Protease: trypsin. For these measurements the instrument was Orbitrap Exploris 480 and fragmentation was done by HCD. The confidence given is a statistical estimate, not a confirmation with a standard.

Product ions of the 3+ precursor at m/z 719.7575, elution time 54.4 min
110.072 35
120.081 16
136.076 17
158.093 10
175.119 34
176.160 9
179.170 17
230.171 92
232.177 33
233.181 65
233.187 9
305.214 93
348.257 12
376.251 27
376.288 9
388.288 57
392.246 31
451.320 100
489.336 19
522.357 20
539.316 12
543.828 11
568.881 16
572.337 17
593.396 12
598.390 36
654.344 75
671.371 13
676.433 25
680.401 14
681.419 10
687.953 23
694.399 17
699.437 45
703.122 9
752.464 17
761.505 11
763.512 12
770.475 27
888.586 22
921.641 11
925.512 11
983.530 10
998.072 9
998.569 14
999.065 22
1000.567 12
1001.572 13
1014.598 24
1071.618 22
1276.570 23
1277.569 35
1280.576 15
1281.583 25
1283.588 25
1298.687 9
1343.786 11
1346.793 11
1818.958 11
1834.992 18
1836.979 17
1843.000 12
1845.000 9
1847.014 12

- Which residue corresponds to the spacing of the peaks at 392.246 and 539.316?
  The spacing of 147.070 matches phenylalanine (F), whose residue mass is 147.068.

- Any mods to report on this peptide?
  Yep: a TMTpro tag on the N-terminus, a TMTpro tag on K4 and a TMTpro tag on K11.

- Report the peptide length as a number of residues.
  11 residues in total.

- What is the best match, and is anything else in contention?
  1. [TMTpro]-SFDK[TMTpro]GPFATFK[TMTpro] (confidence 99%)

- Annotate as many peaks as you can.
  451.320 y1
598.390 y2
699.437 y3
770.475 y4
1014.598 y6
1071.618 y7
752.464 y8 2+
392.246 b1
539.316 b2
654.344 b3
543.828 b4 2+
572.337 b5 2+
694.399 b7 2+
120.081 immonium F
305.214 whole tag